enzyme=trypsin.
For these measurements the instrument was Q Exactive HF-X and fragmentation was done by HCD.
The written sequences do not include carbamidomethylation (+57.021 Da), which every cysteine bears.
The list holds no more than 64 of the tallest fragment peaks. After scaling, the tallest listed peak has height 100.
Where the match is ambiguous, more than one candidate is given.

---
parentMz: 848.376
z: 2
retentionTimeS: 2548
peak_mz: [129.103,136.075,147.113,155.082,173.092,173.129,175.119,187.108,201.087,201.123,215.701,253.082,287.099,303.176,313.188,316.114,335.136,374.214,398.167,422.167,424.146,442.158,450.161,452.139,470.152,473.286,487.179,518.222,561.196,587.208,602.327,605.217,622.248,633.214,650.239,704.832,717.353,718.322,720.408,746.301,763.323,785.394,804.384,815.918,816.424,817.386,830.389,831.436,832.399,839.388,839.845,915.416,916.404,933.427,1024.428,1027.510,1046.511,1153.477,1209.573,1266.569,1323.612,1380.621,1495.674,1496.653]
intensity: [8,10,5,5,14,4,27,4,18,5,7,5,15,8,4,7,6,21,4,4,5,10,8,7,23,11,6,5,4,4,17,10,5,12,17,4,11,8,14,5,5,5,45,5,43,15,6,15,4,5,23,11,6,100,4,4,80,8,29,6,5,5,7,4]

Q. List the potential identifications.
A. AEN(deam)GNYIESDEVAQR
Confidence: 99%

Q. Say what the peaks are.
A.
Imm-Y	136.075
a2	173.092
y1	175.119
b2	201.087
internal N(deam)GN	287.099
y2	303.176
b3	316.114
internal GNY	335.136
y3	374.214
internal N(deam)GNY	450.161
b5-NH3	470.152
y4	473.286
b5	487.179
y5	602.327
a6	622.248
b6-NH3	633.214
b6	650.239
y6	717.353
b7-NH3	746.301
b7	763.323
y7	804.384
y8-H2O	915.416
y8-NH3	916.404
y8	933.427
y9	1046.511
y10	1209.573
y11	1323.612
y12	1380.621
y13	1495.674